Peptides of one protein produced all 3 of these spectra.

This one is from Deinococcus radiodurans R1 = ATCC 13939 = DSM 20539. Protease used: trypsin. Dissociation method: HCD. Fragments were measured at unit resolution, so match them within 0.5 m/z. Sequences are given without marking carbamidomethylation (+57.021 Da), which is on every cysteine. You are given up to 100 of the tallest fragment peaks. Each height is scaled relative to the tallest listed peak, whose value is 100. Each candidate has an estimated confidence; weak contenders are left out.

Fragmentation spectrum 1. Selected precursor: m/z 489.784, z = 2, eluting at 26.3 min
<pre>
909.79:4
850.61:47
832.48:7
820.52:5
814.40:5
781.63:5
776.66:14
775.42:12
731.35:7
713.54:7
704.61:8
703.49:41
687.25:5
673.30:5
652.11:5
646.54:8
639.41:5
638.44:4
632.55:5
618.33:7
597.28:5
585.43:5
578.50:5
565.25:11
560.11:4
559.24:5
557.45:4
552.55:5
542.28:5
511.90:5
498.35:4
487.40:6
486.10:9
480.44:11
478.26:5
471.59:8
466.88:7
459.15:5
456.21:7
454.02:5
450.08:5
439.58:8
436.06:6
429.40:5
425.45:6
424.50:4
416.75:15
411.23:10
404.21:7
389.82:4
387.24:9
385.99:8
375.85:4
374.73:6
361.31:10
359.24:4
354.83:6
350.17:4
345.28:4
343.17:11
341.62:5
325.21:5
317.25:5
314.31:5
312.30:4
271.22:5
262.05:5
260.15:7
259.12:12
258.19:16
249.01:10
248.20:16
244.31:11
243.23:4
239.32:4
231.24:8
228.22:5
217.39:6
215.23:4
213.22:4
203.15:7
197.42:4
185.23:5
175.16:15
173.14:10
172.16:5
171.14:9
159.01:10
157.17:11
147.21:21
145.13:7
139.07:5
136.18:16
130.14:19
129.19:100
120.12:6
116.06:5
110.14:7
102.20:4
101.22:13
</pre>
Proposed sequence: KFGSPTITK
P(correct): 0.99
Marked peaks:
y1 +K 147.21
y3 +IT 361.31
y6 +SPT 646.54
y7 +G 703.49
y8 +F 850.61
b6 618.33
y1-18 129.19
y2-17 231.24
b2-18 258.19
b7-18 713.54
a1 101.22
y2 or a2 248.20
imm(F) 120.12
y7 13C 704.61

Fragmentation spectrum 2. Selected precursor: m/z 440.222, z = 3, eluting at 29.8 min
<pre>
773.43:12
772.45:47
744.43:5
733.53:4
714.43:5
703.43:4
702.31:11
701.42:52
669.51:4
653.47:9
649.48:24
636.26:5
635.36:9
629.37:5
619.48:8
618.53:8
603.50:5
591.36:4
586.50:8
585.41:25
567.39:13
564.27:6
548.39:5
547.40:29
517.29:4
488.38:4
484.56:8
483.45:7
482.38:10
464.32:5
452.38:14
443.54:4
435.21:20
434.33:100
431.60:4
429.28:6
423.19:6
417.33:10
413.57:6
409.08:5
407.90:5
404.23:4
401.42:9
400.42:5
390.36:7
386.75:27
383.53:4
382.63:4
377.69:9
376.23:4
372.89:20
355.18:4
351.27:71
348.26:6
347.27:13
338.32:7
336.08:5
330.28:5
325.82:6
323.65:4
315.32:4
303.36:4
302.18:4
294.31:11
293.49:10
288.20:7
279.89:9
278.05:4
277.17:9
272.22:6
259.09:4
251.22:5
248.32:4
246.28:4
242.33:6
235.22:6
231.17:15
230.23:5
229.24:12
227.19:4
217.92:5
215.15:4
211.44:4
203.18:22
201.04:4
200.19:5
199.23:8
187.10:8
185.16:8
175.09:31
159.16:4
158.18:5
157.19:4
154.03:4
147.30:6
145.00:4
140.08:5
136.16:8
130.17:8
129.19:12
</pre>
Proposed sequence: HRYEDALSTAR
P(correct): 0.99
Marked peaks:
y1 +R 175.09
y2 +A 246.28
y3 +T 347.27
y4 +S 434.33
y5 +L 547.40
y6 +A 618.53
y7 +D 733.53
b2 +HR 294.31
b5 +YED 701.42
b5^2 351.27
b6 +A 772.45
b6^2 386.75
y4-17 417.33
a3 429.28
y2-17 or b3^2 229.24
imm(Y) 136.16
y4 13C 435.21
y5 13C 548.39
b5 13C 702.31
b6 13C 773.43

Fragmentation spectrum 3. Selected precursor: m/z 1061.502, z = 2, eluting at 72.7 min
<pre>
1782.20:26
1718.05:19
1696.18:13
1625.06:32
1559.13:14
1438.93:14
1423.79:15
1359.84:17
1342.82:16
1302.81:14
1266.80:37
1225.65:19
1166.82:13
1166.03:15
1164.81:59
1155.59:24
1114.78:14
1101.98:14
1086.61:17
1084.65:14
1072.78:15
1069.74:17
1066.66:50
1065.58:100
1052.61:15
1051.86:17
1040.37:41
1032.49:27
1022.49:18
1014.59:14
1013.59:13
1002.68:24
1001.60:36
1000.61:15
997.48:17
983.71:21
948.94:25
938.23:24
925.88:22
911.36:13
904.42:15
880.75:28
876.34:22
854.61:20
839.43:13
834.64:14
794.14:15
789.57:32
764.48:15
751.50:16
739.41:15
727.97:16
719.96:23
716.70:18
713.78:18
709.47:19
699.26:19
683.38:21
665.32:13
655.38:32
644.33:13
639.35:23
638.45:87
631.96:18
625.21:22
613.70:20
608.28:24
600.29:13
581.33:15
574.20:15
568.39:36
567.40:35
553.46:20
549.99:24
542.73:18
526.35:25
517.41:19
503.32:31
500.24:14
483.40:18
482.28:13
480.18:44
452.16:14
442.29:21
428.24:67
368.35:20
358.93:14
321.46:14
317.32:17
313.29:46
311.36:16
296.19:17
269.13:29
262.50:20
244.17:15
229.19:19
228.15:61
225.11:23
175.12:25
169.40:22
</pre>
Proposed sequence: VAGISANDETVGQEIASAM(ox)DK
P(correct): 0.99
Marked peaks:
y2 +DK 262.50
y4 +AM(ox) 480.18
y5 +S 567.40
y6 +A 638.45
y7 +I 751.50
y8 +E 880.75
y10 +GQ 1065.58
y11 +V 1164.81
b3 +VAG 228.15
b5 +IS 428.24
b7 +AN 613.70
b12 1114.78
b13-17 1225.65
b17-18 1625.06
a4 313.29
y6 13C 639.35
y10 13C 1066.66

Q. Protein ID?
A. Chaperonin GroEL (groEL, Q9RWQ9).

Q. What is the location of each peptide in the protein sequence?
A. KFGSPTITK (42-50), VAGISANDETVGQEIASAMDK (146-166), HRYEDALSTAR (392-402).

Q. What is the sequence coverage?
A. That is 41 of 548 residues, so 7%.